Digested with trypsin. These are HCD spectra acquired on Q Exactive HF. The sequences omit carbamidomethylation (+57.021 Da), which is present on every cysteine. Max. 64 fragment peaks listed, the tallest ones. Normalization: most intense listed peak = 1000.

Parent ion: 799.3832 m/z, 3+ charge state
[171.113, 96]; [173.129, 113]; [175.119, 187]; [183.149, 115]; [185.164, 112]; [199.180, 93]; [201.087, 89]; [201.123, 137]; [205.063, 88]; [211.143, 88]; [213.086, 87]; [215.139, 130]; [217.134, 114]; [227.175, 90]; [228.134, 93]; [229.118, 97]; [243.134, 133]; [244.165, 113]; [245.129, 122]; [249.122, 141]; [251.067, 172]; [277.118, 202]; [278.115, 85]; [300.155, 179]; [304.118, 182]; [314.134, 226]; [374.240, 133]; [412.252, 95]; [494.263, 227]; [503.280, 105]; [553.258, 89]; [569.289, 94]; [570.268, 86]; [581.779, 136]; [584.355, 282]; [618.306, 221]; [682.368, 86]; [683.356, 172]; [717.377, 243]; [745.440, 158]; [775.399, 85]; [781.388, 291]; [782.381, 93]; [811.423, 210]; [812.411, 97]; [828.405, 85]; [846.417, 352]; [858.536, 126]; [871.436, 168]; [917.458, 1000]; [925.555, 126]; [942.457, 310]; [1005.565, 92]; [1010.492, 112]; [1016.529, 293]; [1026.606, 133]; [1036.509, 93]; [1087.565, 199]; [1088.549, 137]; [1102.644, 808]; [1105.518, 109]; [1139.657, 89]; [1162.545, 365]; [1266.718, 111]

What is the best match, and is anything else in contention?
APTGELLEMYGM(ox)AVAEVDENLK [confident, 99%]

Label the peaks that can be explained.
300.155: internal-GEL, 374.240: y3, 503.280: y4, 569.289: b6, 618.306: y5, 682.368: b7, 717.377: y6, 811.423: b8, 828.405: y7-H2O, 846.417: y7, 917.458: y8, 942.457: b9, 1016.529: y9, 1087.565: y10, 1105.518: b10, 1162.545: b11

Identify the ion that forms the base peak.
The identity of the m/z 917.458 peak is y8: the last 8 residues (AEVDENLK), charge 1+.